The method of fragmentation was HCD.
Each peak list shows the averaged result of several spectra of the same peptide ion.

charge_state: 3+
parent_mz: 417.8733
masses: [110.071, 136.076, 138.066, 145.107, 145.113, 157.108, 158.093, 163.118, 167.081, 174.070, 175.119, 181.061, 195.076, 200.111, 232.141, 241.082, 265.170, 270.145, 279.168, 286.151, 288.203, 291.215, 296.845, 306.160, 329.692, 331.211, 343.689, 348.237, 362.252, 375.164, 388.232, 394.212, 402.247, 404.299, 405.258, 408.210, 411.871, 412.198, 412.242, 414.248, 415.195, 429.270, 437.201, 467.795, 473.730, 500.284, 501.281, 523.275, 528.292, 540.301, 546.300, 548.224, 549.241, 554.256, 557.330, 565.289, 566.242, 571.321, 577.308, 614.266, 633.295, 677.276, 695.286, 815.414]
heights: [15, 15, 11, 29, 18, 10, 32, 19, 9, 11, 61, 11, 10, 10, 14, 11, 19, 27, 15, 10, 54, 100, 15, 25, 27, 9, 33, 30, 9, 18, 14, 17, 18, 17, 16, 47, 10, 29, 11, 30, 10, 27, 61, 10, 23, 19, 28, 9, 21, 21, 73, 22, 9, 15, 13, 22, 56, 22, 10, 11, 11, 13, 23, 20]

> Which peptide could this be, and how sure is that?
[iTRAQ4plex]-RQQEEMMR
Assignment confidence: confident

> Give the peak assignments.
y1 = 175.119 | y2 = 306.160 | y3 = 437.201 | y4 = 566.242 | y5 = 695.286 | b2 = 429.270 | b3 = 557.330 | b3^2+ = 279.168 | b4^2+ = 343.689 | b5 = 815.414 | b5^2+ = 408.210 | b6^2+ = 473.730 | y1-18 = 157.108 | y1-17 = 158.093 | y4-18 = 548.224 | y5-18 = 677.276 | b2-17 = 412.242 | b3-17 = 540.301 | p-18^3+ = 411.871 | p-17^3+ = 412.198 | cleaved tag = 145.107

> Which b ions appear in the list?
b2, b3, b4, b5 and b6.

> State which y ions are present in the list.
y1, y2, y3, y4 and y5.

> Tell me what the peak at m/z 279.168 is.
Ion b3^2+ is the peak at m/z 279.168: the first 3 residues (RQQ), charge 2+.